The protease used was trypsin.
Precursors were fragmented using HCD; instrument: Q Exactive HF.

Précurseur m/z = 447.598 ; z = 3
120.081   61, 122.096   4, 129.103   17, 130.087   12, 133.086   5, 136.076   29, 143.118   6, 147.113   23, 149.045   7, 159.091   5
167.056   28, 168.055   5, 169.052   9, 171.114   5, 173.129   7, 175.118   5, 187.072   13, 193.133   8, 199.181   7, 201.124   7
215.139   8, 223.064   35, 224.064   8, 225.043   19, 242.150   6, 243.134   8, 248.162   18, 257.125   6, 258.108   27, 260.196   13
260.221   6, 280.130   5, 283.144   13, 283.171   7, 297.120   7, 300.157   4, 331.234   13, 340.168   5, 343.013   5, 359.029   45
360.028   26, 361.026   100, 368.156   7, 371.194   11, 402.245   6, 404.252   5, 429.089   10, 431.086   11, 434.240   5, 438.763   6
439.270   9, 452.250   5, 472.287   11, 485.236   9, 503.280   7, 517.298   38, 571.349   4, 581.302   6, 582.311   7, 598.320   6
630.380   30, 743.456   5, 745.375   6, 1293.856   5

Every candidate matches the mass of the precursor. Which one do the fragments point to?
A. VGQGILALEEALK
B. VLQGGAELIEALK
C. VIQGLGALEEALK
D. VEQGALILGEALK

Result: D, VEQGALILGEALK. Matching b and y ions: 3 for A, 3 for B, 3 for C and 7 for D.

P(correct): 99%
Fragment annotation: y5 517.298; y6 630.380; y1 147.113; y1-H2O 129.103; y3 331.234; y2 260.196; y1-NH3 130.087; b5 485.236; a2 201.124; b6 598.320